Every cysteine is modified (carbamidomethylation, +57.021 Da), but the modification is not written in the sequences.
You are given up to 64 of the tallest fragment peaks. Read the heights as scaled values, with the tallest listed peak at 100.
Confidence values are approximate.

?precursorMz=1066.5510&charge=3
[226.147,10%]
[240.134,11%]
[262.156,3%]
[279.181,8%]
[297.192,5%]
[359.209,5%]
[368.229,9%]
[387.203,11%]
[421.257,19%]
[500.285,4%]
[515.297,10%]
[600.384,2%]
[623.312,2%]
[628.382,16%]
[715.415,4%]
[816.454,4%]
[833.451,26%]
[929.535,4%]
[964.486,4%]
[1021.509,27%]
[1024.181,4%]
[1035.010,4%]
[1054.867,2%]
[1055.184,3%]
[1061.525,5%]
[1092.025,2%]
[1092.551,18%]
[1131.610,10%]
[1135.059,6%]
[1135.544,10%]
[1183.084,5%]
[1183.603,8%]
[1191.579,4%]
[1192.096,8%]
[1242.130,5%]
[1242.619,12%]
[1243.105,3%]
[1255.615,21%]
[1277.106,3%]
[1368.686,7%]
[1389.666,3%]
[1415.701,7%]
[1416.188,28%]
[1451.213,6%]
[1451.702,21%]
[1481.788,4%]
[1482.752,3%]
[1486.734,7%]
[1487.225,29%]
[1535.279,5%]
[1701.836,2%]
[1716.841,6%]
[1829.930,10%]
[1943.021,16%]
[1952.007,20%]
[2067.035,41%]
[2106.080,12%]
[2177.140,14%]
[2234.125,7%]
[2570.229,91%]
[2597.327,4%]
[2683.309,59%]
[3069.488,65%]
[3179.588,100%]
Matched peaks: 2570.23 (y(23)) | 3069.49 (y(28)) | 2683.31 (y(24)) | 2067.04 (y(18)) | 1021.51 (y(9)) | 833.45 (y(7)) | 1255.62 (y(11)) | 1952.01 (y(17)) | 421.26 (y(3)) | 1092.55 (y(10)) | 1943.02 (b(18)) | 628.38 (b(6)) | 2177.14 (b(20)) | 2106.08 (b(19)) | 387.20 (int PAAF) | 240.13 (int PAA) | 1131.61 (b(11)) | 515.30 (b(5)) | 1829.93 (b(17)) | 368.23 (b(4)) | 279.18 (b(3)-H2O) | 1368.69 (y(12)) | 2234.13 (b(21)) | 1415.70 (y(25)^2) | 1486.73 (y(27)^2) | 1716.84 (b(16)) | 1135.06 (y(20)^2) | 1451.21 (y(26)^2) | 1535.28 (y(28)^2) | 297.19 (b(3)) | 1242.13 (y(22)^2) | 1183.08 (b(22)^2) | 929.54 (b(9)) | 500.29 (b(10)-NH3^2) | 816.45 (b(8)) | 1191.58 (y(21)^2) | 1481.79 (y(13)) | 964.49 (y(8)) | 715.42 (b(7)) | 1277.11 (y(23)-NH3^2) | 623.31 (y(5)) | 600.38 (a(6))
Leading candidate: KPAAFISTISDDRGQELLYAGMPISDVFR
Confidence: 99%
Could also be: none
PTMs: none
Chemical formula: C143H225N37O44S
Source protein: ATP citrate synthase (acl1, A0A8S8ZNB4)
Protein's organism: Sordaria macrospora
Order not shown by the fragments: S10-D11, R13-E16, P23-I24, S25-D26, V27-R29

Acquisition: The sample derives from Sordaria macrospora. Experimental condition: strain: R19027 (wild type); genotype: wild type; genome: PRJNA391581; material: mycelium; time: 7 days; medium: BMM liquid medium; method: trypsin digestion, pH 8. The digest was prepared with trypsin.